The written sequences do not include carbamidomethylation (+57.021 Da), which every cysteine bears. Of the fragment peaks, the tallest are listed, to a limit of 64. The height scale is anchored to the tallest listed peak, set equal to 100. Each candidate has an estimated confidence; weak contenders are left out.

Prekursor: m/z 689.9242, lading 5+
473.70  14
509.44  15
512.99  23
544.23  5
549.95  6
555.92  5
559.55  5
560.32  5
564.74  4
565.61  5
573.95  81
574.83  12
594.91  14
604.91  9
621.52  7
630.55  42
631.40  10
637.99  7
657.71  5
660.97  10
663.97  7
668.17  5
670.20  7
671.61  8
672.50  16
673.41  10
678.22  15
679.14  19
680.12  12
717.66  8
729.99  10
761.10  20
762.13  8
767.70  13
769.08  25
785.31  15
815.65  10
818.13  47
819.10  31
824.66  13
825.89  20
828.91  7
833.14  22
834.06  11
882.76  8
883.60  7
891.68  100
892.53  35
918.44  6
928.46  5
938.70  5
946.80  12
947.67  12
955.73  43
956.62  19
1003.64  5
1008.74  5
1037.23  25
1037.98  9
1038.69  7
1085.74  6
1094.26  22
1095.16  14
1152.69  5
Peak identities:
891.68,y15++
573.95,b12++
818.13,y14++ or b9
955.73,y16++
630.55,b13++
1037.23,y17++
769.08,b15++
833.14,b16++
1094.26,y18++
761.10,y13++ or b8
509.44,b11++
473.70,b10++
594.91,y15+++
767.70,y19+++
729.99,y18+++
660.97,y11++
Assignment: GHHEVGSGGQAEINYQFNSLLHAADDM[+15.9949]QLYK 0.99
Mass error: +1.5 ppm
Cleavages seen: 8 of 30
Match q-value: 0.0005
Protein: Glutamine synthetase (glnA1, P9WN39)
Residues: 216-246
Organism: Mycobacterium tuberculosis
Measured neutral mass: 3444.585 Da

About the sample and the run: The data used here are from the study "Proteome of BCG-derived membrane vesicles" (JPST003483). Sample source (organism): Mycobacterium tuberculosis variant bovis BCG. Recorded for this sample: strain: BCG; material: membrane vesicles; extract: SDS-PAGE in-gel tryptic digest. The peptides come from proteins digested with trypsin. The data come from LTQ Orbitrap Velos Pro. MS2 resolution: low (0.5 m/z tolerance).